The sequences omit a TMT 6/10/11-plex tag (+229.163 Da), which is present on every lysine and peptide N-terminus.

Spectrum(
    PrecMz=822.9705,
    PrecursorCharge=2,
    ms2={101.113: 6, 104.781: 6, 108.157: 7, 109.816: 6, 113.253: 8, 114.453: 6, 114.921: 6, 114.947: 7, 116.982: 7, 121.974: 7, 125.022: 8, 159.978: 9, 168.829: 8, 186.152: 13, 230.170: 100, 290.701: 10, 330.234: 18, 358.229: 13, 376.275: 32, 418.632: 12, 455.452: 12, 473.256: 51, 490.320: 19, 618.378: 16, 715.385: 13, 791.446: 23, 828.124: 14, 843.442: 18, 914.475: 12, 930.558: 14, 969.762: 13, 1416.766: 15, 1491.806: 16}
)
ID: QDLEGAALQNK, probability 99%
Molecular formula: C65[13C]8H123N17[15N]2O23
Theoretical neutral mass: 1643.9248 Da
Error: +1.0 ppm
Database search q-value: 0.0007
From protein: HAUS augmin like complex subunit 6 (HAUS6, A0A8C0MNQ7)
Protein's organism: Canis lupus
Neutral mass: 1643.926 Da
Peak identities:
- cleaved tag, 230.170
- a1, 330.234
- b1, 358.229
- y1, 376.275
- b2, 473.256
- y2, 490.320
- y3, 618.378
- b4, 715.385
- b6, 843.442
- b7, 914.475
- y7, 930.558

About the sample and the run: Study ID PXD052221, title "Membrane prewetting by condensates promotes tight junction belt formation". Material from Canis lupus familiaris was analysed. Experimental condition: strain: MDCK-II. The digesting enzyme was trypsin. Mass spectrometer used: Orbitrap Fusion Lumos.